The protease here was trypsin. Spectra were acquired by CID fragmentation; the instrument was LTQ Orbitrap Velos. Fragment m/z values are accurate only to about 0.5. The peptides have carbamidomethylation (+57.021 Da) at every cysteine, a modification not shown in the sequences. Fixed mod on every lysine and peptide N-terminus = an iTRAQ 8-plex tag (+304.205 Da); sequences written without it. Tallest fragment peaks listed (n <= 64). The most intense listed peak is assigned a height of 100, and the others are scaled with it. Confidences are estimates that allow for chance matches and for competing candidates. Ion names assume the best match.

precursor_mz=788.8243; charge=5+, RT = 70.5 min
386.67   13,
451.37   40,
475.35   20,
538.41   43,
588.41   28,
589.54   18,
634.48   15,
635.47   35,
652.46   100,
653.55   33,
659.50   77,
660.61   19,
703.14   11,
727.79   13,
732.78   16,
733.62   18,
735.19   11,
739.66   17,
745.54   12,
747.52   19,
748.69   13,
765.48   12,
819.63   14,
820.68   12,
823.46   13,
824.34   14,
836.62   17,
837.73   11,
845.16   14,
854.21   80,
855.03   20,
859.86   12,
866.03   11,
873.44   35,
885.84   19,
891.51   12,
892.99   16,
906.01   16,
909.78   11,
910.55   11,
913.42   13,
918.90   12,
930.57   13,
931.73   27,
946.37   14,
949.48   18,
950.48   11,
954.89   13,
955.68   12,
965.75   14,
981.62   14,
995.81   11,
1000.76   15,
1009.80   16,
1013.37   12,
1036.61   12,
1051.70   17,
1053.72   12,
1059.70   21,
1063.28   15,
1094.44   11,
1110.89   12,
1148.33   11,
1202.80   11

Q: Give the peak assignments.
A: 451.37 is y1, 475.35 is b2, 538.41 is y2, 588.41 is b3, 634.48 is y3-H2O, 652.46 is y3, 653.55 is y3 iso1, 659.50 is b4, 660.61 is b4 iso1, 747.52 is y4-H2O or b11²⁺, 765.48 is y4, 823.46 is y12²⁺, 836.62 is y5, 837.73 is y5 iso1, 854.21 is b13²⁺, 873.44 is b14-H2O²⁺ or y13²⁺, 965.75 is y6, 1000.76 is b7, 1148.33 is b16²⁺

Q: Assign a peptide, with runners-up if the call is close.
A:
  GIIAILDDACM(+15.99)NVGKVTDGM(+15.99)FLEALNSK | almost certain, 99%

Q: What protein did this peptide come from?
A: Unconventional myosin-Id (Myo1d, Q63357, Rattus norvegicus), residues 451 to 478.

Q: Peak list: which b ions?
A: b2, b3, b4, b7, b13 and b16.

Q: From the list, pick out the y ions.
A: y1, y2, y3, y4, y5, y6 and y12.